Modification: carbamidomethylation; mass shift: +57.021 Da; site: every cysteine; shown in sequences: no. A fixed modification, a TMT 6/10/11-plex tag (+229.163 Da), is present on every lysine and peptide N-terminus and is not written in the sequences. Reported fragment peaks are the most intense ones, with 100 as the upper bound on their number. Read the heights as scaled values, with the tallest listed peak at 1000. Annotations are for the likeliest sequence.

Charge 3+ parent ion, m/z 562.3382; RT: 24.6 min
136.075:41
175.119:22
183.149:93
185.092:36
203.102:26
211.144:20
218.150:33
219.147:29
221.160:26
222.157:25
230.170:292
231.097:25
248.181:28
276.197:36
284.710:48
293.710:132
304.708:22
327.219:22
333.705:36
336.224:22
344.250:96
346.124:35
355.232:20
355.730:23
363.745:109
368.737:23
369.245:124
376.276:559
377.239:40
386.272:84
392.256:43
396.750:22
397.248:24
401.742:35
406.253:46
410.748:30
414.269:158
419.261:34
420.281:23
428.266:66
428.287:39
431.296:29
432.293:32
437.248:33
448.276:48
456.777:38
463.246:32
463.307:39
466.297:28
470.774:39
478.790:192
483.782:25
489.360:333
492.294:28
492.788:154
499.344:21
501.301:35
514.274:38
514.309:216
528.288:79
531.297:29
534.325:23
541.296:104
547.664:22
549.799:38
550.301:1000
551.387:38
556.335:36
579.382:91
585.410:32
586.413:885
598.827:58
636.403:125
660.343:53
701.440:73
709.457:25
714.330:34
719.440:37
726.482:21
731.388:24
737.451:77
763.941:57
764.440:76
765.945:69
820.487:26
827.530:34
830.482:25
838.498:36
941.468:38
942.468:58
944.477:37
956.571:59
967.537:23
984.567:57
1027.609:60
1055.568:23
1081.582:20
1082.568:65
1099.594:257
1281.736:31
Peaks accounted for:
  376.276 y1
  489.360 y2
  586.413 y3
  293.710 y3²⁺
  701.440 y4
  830.482 y5
  386.272 b1
  327.219 b4²⁺
  428.266 b6²⁺
  984.567 b7
  492.788 b7²⁺
  1099.594 b8
  550.301 b8²⁺
  598.827 b9²⁺
  1281.736 y10-H2O
  466.297 b2-NH3
  579.382 b3-NH3
  636.403 b4-NH3
  737.451 b5-NH3
  368.737 b5-H2O²⁺
  838.498 b6-NH3
  419.261 b6-H2O²⁺
  967.537 b7-NH3
  483.782 b7-H2O²⁺
  1081.582 b8-H2O
  1082.568 b8-NH3
  541.296 b8-H2O²⁺
  956.571 a7
  556.335 parent-H2O³⁺
  183.149 internal-PL-CO
  185.092 internal-TT-H2O
  203.102 internal-TT
  211.144 internal-PL
  231.097 internal-TE
  346.124 internal-TED
  230.170 intact tag
Best candidate: RPLGTTEDPLK
Confidence: 0.99
Formula: C69[13C]8H131N17[15N]2O22 | Calculated monoisotopic mass: 1683.9925 Da | Mass error: +0.2 ppm | Intensity explained: 63% | Cleavages seen: 7 of 10 | Neutral mass: 1683.993 Da

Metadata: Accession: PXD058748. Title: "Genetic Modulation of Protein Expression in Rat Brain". Species sampled: Rattus norvegicus. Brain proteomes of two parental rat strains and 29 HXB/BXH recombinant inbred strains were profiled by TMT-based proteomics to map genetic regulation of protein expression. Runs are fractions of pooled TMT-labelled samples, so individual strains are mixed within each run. The sample: material: whole brain. The protein sample was treated with trypsin for digestion. Spectra from Orbitrap Fusion, fragmentation method HCD.